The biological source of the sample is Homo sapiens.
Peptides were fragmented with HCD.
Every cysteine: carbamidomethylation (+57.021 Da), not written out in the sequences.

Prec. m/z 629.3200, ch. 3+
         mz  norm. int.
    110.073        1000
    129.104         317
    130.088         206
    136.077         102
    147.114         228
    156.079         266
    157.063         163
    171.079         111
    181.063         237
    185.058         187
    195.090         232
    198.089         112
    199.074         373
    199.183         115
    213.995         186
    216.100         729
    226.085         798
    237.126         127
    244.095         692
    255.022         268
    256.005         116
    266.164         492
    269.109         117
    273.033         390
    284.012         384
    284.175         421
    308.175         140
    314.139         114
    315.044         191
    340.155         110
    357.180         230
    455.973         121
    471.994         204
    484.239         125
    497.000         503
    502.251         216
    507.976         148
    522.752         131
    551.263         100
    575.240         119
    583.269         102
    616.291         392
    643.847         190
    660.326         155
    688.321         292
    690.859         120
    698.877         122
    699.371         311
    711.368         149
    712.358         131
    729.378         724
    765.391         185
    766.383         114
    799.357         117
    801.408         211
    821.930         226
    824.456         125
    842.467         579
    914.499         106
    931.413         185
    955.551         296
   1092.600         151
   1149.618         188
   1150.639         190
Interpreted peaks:
  147.114 y1 +K
  284.175 y2 +H
  502.251 y4 +SM
  616.291 y5 +N
  729.378 y6 +L
  842.467 y7 +I
  955.551 y8 +I
  1092.600 y9 +H
  1149.618 y10 +G
  643.847 y11++ +H
  765.391 y13++ +DQ
  821.930 y14++ +L
  244.095 b2 +NE
  357.180 b3 +L
  931.413 b8
  522.752 b9++ +I
  129.104 y1-H2O
  130.088 y1-NH3
  266.164 y2-H2O
  484.239 y4-H2O
  711.368 y6-H2O
  712.358 y6-NH3
  824.456 y7-H2O
  698.877 y12-H2O++
  699.371 y12-NH3++
  226.085 b2-H2O
  340.155 b3-NH3
  216.100 a2
  195.090 int HG
  269.109 int MH
  308.175 int GHI
  110.073 imm. H
Best match: NELDQHGHIILNSMHK (secure)
Modifications: none
Elemental formula: C80H128N26O25S
Precursor mass error: +6.2 ppm
Matched intensity: 63%
Source protein: T-box transcription factor TBX20 (TBX20, Q9UMR3)
Protein positions: 211-226